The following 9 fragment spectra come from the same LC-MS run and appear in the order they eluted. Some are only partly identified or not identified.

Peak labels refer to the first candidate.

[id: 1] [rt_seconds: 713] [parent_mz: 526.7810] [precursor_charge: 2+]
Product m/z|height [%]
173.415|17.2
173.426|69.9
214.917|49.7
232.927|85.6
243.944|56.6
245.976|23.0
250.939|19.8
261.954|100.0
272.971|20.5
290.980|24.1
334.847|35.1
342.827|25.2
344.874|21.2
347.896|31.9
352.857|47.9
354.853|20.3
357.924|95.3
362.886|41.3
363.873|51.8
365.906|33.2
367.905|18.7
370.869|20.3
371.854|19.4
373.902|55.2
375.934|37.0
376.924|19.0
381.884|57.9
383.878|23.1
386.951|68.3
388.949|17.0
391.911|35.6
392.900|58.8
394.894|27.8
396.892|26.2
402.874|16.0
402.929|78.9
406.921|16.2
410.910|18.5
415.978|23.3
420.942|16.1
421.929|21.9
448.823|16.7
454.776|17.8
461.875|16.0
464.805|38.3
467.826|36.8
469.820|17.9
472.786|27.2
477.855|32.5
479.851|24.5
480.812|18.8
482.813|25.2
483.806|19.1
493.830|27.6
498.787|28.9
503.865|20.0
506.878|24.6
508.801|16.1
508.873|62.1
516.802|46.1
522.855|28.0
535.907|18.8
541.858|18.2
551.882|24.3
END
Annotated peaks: nothing assigned
First choice: no reliable match

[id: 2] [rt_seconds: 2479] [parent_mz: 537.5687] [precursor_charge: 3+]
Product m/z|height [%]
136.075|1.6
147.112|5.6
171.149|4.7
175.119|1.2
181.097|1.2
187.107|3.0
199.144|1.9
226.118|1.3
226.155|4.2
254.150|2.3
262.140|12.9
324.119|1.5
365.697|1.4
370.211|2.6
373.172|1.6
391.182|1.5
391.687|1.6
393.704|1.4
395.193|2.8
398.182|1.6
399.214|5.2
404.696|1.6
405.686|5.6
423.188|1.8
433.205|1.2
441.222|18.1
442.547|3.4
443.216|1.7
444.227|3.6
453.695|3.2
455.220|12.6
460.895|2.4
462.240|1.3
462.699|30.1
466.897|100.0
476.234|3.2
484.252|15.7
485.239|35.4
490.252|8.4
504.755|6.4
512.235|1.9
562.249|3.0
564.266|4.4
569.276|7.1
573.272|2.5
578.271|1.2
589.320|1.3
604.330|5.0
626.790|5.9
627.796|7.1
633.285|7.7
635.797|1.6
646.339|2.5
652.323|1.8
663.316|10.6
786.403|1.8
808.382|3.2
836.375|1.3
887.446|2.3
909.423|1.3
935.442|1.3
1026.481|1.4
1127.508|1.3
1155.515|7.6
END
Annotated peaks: nothing assigned
First choice: unassigned

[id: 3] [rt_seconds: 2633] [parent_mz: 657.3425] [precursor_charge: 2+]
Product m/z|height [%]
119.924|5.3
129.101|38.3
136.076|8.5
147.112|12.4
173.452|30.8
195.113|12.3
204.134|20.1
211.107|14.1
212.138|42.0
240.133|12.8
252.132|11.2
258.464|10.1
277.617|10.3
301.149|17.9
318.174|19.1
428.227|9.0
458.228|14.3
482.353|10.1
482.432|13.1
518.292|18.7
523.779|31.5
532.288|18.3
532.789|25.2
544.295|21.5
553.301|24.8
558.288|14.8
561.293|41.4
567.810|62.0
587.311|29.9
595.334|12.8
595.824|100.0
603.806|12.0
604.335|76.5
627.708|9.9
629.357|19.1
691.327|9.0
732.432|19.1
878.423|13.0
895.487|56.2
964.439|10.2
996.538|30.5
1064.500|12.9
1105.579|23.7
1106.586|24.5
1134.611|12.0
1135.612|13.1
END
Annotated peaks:
* 147.112 = y1 +K
* 204.134 = y2 +G
* 318.174 = y3 +N
* 518.292 = y5 +TV
* 732.432 = y7 +TI
* 895.487 = y8 +Y
* 996.538 = y9 +T
* 129.101 = y1-18
* 301.149 = y3-17
* 136.076 = immonium Y
First choice: (ac)-M(ox)KTYTITVNGK (95%)
Elemental formula: C57H96N14O19S
Share of listed intensity explained: 23%
Bonds covered: 7 of 10
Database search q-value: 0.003

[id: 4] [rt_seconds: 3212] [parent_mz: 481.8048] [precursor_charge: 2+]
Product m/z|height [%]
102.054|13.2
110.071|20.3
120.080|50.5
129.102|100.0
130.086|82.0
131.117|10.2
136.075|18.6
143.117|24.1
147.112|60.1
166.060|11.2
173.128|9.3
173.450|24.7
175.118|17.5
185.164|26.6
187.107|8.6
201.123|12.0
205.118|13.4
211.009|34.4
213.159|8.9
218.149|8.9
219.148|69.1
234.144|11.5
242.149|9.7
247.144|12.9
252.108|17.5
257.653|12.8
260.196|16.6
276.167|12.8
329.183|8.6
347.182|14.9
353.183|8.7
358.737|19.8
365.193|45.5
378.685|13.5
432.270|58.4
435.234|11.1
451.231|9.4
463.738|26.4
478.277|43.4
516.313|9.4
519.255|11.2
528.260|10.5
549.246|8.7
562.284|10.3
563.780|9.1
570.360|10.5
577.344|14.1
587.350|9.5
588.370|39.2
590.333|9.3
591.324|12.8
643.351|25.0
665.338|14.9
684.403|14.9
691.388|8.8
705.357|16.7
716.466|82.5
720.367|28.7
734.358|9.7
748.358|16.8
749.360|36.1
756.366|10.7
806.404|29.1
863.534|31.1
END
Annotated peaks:
* 147.112 = y1 +K
* 260.196 = y2 +I
* 588.370 = y5 +NTL
* 716.466 = y6 +K
* 358.737 = y6^2
* 863.534 = y7 +F
* 432.270 = y7^2
* 247.144 = b2 +VF
* 590.333 = b5 +KNT
* 129.102 = y1-18
* 130.086 = y1-17
* 570.360 = y5-18
* 219.148 = a2
* 329.183 = int. NTL
* 120.080 = immonium F
First choice: VFKNTLIK (95%)
Elemental formula: C46H79N11O11
Share of listed intensity explained: 45%
Bonds covered: 6 of 7
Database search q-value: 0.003

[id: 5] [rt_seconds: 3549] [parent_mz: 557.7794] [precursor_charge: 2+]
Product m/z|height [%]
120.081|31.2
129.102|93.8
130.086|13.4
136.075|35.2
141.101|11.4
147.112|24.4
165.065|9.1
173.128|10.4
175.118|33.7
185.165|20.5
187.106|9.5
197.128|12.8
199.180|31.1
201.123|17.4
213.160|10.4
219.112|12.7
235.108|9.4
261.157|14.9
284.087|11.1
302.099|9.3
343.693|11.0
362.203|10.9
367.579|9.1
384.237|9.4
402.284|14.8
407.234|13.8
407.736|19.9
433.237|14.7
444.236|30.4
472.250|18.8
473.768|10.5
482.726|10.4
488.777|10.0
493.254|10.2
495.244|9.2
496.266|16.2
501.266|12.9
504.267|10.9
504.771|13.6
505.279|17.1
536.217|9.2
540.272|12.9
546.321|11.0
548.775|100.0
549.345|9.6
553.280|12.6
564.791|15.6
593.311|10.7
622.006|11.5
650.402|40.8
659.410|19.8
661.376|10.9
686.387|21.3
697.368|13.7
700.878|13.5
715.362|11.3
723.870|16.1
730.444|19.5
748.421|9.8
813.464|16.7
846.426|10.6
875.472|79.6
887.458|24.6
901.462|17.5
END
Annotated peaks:
* 175.118 = y1 +R
* 402.284 = y3 +KV
* 549.345 = y4 +F
* 650.402 = y5 +T
* 813.464 = y6 +Y
* 407.234 = y6^2
* 493.254 = y8^2 +GD
* 302.099 = b3 +EGD
* 284.087 = b3-18
* 548.775 = precursor-18^2
* 120.081 = immonium F
* 136.075 = immonium Y
First choice: EGDYTFKVR (90%)
Elemental formula: C50H75N13O16
Share of listed intensity explained: 27%
Bonds covered: 6 of 8
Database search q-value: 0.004

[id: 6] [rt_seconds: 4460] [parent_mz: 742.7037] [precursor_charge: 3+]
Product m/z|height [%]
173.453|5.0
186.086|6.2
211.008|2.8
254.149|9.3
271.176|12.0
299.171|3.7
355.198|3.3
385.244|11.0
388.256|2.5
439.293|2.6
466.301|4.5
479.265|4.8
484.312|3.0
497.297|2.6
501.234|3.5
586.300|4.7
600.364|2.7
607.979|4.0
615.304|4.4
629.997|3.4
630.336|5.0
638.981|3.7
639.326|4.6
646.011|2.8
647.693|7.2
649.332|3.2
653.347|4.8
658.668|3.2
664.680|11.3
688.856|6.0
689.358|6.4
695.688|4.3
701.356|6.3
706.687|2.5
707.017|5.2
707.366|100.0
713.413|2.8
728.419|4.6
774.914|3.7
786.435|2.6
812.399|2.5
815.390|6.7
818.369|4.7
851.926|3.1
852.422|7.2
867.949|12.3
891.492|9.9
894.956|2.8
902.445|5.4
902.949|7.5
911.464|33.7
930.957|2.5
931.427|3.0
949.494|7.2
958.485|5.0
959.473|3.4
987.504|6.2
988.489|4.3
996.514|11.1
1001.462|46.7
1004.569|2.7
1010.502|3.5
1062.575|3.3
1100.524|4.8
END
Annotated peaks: nothing assigned
First choice: no reliable match

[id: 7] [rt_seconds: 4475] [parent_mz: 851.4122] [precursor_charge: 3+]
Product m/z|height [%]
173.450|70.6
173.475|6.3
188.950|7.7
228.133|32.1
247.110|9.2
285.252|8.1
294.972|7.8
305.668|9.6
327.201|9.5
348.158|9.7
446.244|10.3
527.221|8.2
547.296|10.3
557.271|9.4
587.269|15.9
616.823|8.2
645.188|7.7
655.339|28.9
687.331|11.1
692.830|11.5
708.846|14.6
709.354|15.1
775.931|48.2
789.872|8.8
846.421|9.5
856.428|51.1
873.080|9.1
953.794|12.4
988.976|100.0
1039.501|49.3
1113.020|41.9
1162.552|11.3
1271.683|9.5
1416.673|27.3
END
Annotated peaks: nothing assigned
First choice: unknown

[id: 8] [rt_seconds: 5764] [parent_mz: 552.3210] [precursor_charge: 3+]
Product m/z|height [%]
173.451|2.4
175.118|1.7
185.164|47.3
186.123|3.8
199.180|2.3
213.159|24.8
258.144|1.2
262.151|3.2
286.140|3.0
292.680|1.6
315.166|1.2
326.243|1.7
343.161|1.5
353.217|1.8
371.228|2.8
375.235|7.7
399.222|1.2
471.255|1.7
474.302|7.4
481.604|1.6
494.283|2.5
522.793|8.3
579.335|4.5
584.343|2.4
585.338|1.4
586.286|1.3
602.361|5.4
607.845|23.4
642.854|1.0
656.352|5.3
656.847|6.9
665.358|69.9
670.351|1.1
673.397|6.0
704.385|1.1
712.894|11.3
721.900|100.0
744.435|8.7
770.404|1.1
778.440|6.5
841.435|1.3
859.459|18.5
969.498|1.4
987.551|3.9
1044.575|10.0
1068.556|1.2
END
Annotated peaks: nothing assigned
First choice: no peptide assigned

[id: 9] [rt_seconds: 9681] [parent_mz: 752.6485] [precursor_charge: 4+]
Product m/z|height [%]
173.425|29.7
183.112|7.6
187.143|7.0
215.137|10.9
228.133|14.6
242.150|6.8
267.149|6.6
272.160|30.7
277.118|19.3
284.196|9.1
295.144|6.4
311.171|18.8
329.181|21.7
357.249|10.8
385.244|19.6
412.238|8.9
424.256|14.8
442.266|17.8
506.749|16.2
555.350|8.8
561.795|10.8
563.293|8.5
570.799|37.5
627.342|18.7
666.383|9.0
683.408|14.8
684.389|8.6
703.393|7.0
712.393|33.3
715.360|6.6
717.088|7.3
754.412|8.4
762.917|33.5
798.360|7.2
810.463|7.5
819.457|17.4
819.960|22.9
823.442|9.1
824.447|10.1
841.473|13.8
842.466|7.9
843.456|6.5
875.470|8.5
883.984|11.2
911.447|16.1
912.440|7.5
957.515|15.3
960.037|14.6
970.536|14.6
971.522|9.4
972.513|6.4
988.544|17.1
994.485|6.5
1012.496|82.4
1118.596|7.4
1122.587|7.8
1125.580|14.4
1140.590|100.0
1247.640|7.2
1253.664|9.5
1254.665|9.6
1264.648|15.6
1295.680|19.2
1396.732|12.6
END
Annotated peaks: nothing assigned
First choice: no confident match

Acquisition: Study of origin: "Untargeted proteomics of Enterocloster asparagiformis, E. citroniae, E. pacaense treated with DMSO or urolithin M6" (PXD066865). Recorded for this sample: material: cell lysate; treatment: vehicle (DMSO); time: 4 h. Proteins were proteolysed with trypsin. Instrument for these spectra: Orbitrap Fusion.